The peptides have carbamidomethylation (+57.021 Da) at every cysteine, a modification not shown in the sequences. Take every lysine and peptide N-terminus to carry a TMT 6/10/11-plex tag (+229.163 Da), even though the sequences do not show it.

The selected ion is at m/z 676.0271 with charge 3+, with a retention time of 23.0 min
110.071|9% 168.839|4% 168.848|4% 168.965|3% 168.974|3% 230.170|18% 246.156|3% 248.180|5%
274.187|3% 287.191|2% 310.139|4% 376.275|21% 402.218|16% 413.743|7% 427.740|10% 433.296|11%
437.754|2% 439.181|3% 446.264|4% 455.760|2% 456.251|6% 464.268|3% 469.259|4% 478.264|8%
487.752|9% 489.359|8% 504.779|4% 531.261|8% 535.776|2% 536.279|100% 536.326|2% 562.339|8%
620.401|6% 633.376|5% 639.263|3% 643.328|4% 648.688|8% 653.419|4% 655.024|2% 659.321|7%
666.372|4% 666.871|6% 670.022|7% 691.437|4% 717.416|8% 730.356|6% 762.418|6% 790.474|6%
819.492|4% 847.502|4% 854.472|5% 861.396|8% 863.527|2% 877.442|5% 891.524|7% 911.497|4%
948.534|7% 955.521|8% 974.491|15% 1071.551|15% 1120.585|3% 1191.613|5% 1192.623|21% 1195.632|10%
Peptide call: M[Oxidation]LLNHTPPDEAEGK, probability 99%
Share of listed intensity explained: 59%; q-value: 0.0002; Source protein: Alkylhydroperoxidase family enzyme, contains CxxC motif (DQK91_15660, A0A6P1ZDI2); Protein's organism: Oceanidesulfovibrio marinus
Peaks accounted for: {"imm. H": 110.071, "whole tag": 230.170, "internal PPD": 310.139, "y1": 376.275, "b5^2": 427.740, "y2": 433.296, "internal PPDE": 439.181, "b6-H2O^2": 469.259, "b6^2": 478.264, "y7^2": 487.752, "y8^2": 536.279, "y3": 562.339, "y4": 633.376, "internal PPDEAE": 639.263, "b4-CH4SO": 653.419, "prec-H2O^3": 670.022, "b4": 717.416, "y5": 762.418, "b5-CH4SO": 790.474, "b5": 854.472, "y6": 877.442, "b6-CH4SO": 891.524, "b6": 955.521, "y7": 974.491, "y8": 1071.551}
Probably co-isolated: GDEQAMIK (2+, m/z 675.38): b2 402.218, y2 489.359, b3 531.261, y3 620.401, b4 659.321, y4 691.437, b5 730.356, y5 819.492, b6 861.396, y6 948.534

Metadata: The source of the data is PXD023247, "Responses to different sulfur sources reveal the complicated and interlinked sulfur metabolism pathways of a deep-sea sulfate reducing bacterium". The sample analysed here came from Oceanidesulfovibrio marinus. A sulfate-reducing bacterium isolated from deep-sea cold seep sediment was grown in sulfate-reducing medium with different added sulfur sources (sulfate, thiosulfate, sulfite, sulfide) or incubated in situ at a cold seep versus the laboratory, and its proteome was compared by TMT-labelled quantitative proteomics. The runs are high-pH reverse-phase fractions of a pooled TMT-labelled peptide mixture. Recorded for this sample: run type: fraction series; strain: CS1; material: cells. The protein sample was treated with trypsin for digestion. Spectra from Q Exactive Plus, fragmentation method HCD.